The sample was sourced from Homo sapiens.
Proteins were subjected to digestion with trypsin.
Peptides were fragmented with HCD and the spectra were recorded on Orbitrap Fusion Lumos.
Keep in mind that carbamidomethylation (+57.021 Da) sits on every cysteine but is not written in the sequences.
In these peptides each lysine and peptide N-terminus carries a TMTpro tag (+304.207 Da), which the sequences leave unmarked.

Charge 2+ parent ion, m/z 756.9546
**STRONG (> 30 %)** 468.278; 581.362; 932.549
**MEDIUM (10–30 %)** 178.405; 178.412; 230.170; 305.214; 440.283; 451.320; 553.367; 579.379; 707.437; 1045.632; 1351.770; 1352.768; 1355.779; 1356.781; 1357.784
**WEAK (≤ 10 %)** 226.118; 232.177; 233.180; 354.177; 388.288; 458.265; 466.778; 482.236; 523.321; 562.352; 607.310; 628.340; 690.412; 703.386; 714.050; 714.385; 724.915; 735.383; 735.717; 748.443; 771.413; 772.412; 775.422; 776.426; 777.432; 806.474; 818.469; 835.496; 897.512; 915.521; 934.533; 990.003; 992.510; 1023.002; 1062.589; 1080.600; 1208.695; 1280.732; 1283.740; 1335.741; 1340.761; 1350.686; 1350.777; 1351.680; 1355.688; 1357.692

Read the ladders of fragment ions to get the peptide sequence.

For precursor m/z 756.9546 and charge 2+: neutral mass 1511.895 Da.

y series, C-terminal residue first, counted from water plus a proton (19.018):
y1 451.320: +432.302 = K(+304.21)
y2 579.379: +128.059 = Q
y3 707.437: +128.058 = Q
y4 835.496: +128.059 = Q
y5 932.549: +97.053 = P
y6 1045.632: +113.083 = L/I
MH+ exceeds the last y ion by 467.27, corresponding to Y with the terminal +304.21

Take a proton (1.007) as the start and read the b series from the N-terminus:
b1 468.278: +467.271 = Y with the terminal +304.21
b2 581.362: +113.084 = L/I
b4 806.474: +225.112 = a gap that fits P + Q (order open)
b5 934.533: +128.059 = Q
b6 1062.589: +128.056 = Q
The whole peptide (MH+ - H2O) lies 432.30 above the last b ion, matching K(+304.21)

The assignment is YLPQQQK, and calculation gives its mass as 1511.896 Da. The mass differences alone cannot distinguish L from I.

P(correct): 99%
Peaks accounted for: 226.118 (internal PQ) | 305.214 (whole tag) | 354.177 (internal PQQ) | 440.283 (a1) | 451.320 (y1) | 458.265 (y5-17^2) | 466.778 (y5^2) | 468.278 (b1) | 482.236 (internal PQQQ) | 523.321 (y6^2) | 553.367 (a2) | 562.352 (y2-17) | 579.379 (y2) | 581.362 (b2) | 690.412 (y3-17) | 707.437 (y3) | 748.443 (p-17^2) | 806.474 (b4) | 818.469 (y4-17) | 835.496 (y4) | 915.521 (y5-17) | 932.549 (y5) | 934.533 (b5) | 1045.632 (y6) | 1062.589 (b6)